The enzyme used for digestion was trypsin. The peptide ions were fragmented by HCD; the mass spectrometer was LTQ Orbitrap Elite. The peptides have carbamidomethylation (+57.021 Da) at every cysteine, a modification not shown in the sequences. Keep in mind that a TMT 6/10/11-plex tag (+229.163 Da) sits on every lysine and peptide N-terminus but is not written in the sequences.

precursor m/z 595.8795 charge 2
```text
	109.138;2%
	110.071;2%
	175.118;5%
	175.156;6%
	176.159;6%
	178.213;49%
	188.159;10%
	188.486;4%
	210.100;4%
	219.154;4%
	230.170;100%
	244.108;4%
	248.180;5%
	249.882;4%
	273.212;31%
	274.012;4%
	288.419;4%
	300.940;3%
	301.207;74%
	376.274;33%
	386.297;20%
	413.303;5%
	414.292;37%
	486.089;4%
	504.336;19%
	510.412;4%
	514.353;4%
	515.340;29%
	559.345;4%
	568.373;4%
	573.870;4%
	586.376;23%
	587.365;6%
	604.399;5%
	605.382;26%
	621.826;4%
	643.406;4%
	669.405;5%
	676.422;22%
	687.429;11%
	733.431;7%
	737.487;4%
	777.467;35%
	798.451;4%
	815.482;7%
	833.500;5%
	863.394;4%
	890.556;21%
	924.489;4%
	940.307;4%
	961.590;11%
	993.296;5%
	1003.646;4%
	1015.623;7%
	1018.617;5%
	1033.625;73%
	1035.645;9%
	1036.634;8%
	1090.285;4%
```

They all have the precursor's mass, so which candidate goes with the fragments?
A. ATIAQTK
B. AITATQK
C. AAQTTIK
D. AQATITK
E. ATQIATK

B - AITATQK.

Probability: 0.99
Fragment assignments: 376.274 [y1], 504.336 [y2], 605.382 [y3], 676.422 [y4], 777.467 [y5], 890.556 [y6], 301.207 [b1], 414.292 [b2], 515.340 [b3], 586.376 [b4], 687.429 [b5], 815.482 [b6], 798.451 [b6-NH3], 273.212 [a1], 386.297 [a2], 587.365 [parent-NH3++], 230.170 [tag ion]